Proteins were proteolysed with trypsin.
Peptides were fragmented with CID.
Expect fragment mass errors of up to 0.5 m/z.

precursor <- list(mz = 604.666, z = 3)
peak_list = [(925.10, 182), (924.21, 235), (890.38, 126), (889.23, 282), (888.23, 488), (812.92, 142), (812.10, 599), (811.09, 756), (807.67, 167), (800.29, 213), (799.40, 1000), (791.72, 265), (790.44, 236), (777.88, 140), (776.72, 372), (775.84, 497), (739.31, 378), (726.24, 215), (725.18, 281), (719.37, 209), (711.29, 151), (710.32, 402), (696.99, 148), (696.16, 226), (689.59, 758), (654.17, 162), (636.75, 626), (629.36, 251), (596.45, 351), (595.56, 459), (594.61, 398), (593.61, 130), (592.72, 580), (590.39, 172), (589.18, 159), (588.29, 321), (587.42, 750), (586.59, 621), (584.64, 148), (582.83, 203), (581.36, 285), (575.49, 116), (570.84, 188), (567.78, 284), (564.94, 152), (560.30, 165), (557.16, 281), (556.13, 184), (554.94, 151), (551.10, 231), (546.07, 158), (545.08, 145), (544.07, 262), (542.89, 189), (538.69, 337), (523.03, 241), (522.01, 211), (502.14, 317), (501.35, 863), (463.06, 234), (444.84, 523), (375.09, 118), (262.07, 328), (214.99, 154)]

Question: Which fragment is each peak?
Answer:
799.40	y15^2
501.35	b10^2
811.09	y7
636.75	b13-H2O^2
444.84	b9^2
775.84	b15^2
888.23	b9
710.32	b14-H2O^2
262.07	y2
889.23	b9 M+1
725.18	b8
544.07	y9^2
629.36	y11^2
924.21	y8
696.16	y6
522.01	y4
719.37	b14^2
654.17	b7
214.99	b2
554.94	b6
375.09	y3

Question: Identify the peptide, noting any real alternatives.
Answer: TIGGLIVAYLDSSFLDK (confident, 99%)

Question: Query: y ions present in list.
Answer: y2, y3, y4, y6, y7, y8, y9, y11 and y15.